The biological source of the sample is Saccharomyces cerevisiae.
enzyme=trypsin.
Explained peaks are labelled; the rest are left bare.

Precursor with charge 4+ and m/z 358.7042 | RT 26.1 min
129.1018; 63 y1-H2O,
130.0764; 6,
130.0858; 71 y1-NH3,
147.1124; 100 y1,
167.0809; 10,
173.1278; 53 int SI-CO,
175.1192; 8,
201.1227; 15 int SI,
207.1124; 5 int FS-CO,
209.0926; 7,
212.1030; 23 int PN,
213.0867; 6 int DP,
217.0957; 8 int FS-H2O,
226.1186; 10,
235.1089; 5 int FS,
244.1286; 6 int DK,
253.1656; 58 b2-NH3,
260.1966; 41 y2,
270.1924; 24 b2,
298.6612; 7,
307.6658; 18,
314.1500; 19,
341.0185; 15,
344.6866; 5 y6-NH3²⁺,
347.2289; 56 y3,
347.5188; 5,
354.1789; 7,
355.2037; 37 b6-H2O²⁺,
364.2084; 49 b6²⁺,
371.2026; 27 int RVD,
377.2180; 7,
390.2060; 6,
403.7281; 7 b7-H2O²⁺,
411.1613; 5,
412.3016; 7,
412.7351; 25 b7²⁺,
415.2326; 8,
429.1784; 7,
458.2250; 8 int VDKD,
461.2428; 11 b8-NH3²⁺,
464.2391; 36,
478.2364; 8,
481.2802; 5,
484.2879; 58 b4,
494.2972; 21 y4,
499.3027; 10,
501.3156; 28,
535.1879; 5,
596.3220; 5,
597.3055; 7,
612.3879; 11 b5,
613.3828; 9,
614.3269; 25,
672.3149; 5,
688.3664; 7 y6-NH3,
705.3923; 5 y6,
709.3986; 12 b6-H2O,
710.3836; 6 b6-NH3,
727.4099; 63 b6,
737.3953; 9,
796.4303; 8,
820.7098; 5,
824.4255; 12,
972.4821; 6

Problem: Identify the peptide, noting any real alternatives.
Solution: IRVDKDPNFSIK
Reliability: 99%

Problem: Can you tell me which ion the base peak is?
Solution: The m/z 147.1124 peak is y1, meaning the last residue (K), charge 1+.